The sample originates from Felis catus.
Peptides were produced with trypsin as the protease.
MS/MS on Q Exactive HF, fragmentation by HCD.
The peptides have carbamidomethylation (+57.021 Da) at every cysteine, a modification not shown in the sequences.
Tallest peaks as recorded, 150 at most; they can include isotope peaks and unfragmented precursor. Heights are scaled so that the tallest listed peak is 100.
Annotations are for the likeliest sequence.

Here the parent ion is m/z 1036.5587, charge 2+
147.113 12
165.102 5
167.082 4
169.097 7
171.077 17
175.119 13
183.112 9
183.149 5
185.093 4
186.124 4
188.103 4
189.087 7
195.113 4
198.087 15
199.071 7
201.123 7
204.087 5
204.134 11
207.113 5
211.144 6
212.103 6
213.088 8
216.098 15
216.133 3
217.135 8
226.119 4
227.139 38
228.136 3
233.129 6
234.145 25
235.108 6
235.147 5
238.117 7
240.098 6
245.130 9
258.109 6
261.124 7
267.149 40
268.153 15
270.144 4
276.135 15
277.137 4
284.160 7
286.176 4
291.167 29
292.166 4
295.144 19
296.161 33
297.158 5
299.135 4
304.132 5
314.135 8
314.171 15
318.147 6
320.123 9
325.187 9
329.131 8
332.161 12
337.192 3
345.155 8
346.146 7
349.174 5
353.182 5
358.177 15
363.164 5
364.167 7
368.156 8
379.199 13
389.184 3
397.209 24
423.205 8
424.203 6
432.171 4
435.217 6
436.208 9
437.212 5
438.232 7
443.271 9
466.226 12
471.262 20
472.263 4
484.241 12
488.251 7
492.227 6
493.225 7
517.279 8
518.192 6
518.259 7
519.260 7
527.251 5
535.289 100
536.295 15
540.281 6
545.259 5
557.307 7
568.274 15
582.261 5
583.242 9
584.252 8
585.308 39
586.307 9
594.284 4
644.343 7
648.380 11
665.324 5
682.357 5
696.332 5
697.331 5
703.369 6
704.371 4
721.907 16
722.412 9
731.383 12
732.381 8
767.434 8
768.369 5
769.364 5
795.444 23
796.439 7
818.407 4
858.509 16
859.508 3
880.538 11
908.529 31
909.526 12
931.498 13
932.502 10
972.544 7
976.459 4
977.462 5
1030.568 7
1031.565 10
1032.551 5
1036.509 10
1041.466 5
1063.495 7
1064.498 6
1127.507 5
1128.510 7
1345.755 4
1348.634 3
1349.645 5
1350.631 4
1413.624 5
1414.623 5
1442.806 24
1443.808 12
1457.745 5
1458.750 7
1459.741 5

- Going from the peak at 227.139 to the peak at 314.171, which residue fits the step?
  Gap 87.032: serine (S), residue mass 87.032.

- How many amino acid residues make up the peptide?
  Length: 19 residues.

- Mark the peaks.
  535.289 [y5], 585.308 [internal PPYLN], 227.139 [b2], 296.161 [b3-H2O], 291.167 [y3], 1442.806 [y13], 397.209 [b4-H2O], 471.262 [internal PPYL], 858.509 [y8], 721.907 [y13²⁺], 536.295 [y5 isotope], 358.177 [internal PPY], 314.171 [b3], 332.161 [internal PFS], 484.241 [b5-H2O], 1443.808 [y13 isotope], 147.113 [y1], 204.134 [y2], 325.187 [internal LNP], 722.412 [y13²⁺ isotope], 586.307 [internal PPYLN isotope], 517.279 [y5-H2O], 438.232 [y4], 518.259 [y5-NH3], 488.251 [internal PYLN], 972.544 [y9], 682.357 [internal PPYLNP], 186.124 [y2-H2O], 472.263 [internal PPYL isotope], 286.176 [a3], 1345.755 [y12], 389.184 [internal PFSG], 859.508 [y8 isotope]

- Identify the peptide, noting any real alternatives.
  (+42.01)-ALSTSQPPYLNPIIPFSGK
ID confidence: secure

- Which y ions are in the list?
  y1, y2, y3, y4, y5, y8, y9, y12 and y13.

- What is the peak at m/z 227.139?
  m/z 227.139 is due to b2, that is, the first 2 residues (AL), charge 1+.

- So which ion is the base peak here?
  Identity of m/z 535.289: y5 - the last 5 residues (PFSGK), charge 1+.